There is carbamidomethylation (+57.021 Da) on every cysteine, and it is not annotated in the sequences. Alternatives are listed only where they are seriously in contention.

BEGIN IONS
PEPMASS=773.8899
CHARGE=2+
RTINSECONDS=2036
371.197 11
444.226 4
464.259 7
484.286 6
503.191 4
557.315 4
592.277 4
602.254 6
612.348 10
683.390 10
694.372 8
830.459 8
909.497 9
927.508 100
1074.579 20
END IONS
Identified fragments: 484.286 y4, 612.348 y6, 683.390 y7, 830.459 y8, 927.508 y9, 464.259 y9^2, 1074.579 y10, 909.497 y9-H2O, 602.254 b7-H2O, 444.226 int(PFAGA), 557.315 int(PFAGAL)
Possible peptides: {"VGDGGSFPFAGALHSK": "90%"}
Formula: C70H103N19O21
Calculated mass: 1545.7576 Da
Matched intensity: 87%
Backbone bonds with an ion: 6 of 15
Protein's organism: Arabidopsis thaliana
Observed mass: 1545.765 Da
Stretches of unproven order: V1-S6, G11-A12, L13-K16

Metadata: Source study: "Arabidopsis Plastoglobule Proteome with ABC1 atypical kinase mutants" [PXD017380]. The sample was prepared from Arabidopsis thaliana. Sample conditions: strain: Col-0; time: 2.5 weeks growth; medium: soil, 16 hour photoperiod. The protease here was trypsin. The instrument used was Q Exactive.